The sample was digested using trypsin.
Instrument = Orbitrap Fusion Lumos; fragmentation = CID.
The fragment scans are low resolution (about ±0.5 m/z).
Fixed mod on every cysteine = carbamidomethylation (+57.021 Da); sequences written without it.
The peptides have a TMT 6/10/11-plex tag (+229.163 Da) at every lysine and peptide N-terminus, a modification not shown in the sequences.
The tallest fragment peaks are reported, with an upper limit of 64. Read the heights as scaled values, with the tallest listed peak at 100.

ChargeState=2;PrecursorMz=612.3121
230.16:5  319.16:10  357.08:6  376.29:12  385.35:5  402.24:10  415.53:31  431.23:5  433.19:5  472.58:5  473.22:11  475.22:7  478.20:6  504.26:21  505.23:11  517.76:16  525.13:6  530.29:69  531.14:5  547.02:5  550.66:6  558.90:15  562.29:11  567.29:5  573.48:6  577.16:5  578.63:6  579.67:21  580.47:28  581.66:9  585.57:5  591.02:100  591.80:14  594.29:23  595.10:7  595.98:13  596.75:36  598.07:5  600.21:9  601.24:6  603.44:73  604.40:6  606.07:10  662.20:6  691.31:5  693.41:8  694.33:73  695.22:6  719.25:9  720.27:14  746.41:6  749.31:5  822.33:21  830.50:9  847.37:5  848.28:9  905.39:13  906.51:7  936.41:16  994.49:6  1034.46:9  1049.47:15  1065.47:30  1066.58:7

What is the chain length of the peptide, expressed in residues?
Number of residues: 8.

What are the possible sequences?
GQDYENLR
Posterior probability: 99%

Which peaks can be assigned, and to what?
694.33 is y5, 603.44 is precursor-H2O^2+, 530.29 is b3, 822.33 is b5, 936.41 is b6, 1049.47 is b7, 402.24 is y3, 693.41 is b4, 695.22 is y5 isotope, 531.14 is b3 isotope

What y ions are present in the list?
y3 and y5.